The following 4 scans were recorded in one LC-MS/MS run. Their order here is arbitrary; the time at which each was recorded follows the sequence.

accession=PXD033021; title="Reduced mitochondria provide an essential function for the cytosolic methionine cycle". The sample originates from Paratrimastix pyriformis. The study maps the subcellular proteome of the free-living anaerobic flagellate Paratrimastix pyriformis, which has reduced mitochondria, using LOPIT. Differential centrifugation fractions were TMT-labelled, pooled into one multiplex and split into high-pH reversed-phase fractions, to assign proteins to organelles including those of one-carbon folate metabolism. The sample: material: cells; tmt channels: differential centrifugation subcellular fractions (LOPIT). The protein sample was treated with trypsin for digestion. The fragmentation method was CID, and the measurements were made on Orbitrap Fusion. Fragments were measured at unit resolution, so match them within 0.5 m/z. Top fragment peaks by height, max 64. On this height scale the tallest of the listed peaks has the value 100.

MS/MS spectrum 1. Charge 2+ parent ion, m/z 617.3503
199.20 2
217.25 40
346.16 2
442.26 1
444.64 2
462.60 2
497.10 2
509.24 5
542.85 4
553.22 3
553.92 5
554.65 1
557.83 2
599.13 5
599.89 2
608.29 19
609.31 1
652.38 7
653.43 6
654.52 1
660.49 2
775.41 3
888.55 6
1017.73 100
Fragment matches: 217.25 [y2]; 346.16 [y3]; 660.49 [b4]; 775.41 [b5]; 888.55 [b6]; 1017.73 [b7]; 608.29 [prec-H2O^2]
Proposed sequence: (tmt)-AVFLDLEPT, 0.99
tR = 147.4 min

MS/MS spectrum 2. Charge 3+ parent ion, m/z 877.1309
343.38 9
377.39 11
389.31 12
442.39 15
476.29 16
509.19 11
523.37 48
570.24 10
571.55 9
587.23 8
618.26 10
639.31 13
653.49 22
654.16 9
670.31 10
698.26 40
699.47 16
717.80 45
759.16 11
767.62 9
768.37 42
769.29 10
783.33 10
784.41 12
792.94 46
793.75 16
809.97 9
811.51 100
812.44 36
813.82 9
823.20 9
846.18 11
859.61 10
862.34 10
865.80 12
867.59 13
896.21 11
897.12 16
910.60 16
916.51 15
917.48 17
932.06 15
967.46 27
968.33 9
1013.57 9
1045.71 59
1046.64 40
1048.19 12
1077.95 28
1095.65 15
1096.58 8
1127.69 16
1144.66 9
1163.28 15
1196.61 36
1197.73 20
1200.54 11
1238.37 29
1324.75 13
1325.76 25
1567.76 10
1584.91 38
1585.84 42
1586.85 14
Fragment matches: 476.29 [y4]; 768.37 [y6]; 967.46 [y8]; 1095.65 [y9]; 1196.61 [y10]; 1324.75 [y11]; 1584.91 [y13]; 792.94 [y13^2]; 343.38 [b1]; 442.39 [b2]; 570.24 [b3]; 811.51 [b5]; 1045.71 [b7]; 523.37 [b7^2]; 653.49 [b9^2]; 717.80 [b10^2]; 867.59 [b13^2]; 1077.95 [b16^2]; 1567.76 [y13-NH3]; 759.16 [b11-H2O^2]; 823.20 [b12-H2O^2]; 769.29 [y6 M+1]; 812.44 [b5 M+1]; 968.33 [y8 M+1]; 1046.64 [b7 M+1]; 1096.58 [y9 M+1]; 1197.73 [y10 M+1]; 1585.84 [y13 M+1]
Proposed sequence: (tmt)-LVQQLPHPYQTQAQYEVAMR, 0.99
tR = 99.5 min

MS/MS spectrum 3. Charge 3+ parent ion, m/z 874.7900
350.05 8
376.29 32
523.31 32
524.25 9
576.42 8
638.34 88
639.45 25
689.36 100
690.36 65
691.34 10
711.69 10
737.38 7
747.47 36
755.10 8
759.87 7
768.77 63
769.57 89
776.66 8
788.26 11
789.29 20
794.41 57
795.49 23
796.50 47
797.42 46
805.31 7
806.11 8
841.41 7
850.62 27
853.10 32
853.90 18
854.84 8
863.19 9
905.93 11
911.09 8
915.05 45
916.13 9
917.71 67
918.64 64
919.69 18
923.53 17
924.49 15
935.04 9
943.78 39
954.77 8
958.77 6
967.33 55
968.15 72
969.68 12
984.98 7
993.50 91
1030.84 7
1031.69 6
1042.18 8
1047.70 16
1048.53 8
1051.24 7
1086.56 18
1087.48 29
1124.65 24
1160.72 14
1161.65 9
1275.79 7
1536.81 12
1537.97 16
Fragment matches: 376.29 [y1]; 523.31 [y2]; 638.34 [y3]; 737.38 [y4]; 794.41 [y5]; 923.53 [y6]; 1086.56 [y7]; 853.10 [y12^2]; 576.42 [b3]; 805.31 [b5]; 1160.72 [b8]; 1275.79 [b9]; 1536.81 [b11]; 768.77 [b11^2]; 850.62 [b12^2]; 915.05 [b13^2]; 943.78 [b14^2]; 759.87 [b11-H2O^2]; 841.41 [b12-H2O^2]; 905.93 [b13-H2O^2]; 524.25 [y2 M+1]; 639.45 [y3 M+1]; 795.49 [y5 M+1]
Proposed sequence: (tmt)-AFQTQIELDNFYEGVDFK(tmt), 0.99
tR = 148.7 min

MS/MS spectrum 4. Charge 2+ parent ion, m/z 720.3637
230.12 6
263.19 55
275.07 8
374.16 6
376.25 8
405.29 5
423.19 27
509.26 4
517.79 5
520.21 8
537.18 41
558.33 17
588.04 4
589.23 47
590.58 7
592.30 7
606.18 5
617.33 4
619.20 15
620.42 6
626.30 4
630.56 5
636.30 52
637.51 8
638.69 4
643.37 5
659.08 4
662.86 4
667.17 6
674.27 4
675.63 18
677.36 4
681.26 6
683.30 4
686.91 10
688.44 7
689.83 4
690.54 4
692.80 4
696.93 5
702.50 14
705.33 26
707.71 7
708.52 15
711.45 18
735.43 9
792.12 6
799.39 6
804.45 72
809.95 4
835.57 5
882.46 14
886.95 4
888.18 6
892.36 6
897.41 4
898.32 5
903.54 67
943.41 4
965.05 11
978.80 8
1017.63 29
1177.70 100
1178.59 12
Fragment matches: 263.19 [y2]; 423.19 [y3]; 537.18 [y4]; 636.30 [y5]; 735.43 [y6]; 882.46 [y7]; 558.33 [b4]; 705.33 [b5]; 804.45 [b6]; 903.54 [b7]; 1017.63 [b8]; 1177.70 [b9]; 520.21 [y4-NH3]; 619.20 [y5-NH3]; 374.16 [a2]; 677.36 [a5]; 711.45 [prec-H2O^2]; 1178.59 [b9 M+1]
Proposed sequence: (tmt)-DGGVFVVNC(cam)PF, 0.99
tR = 142.5 min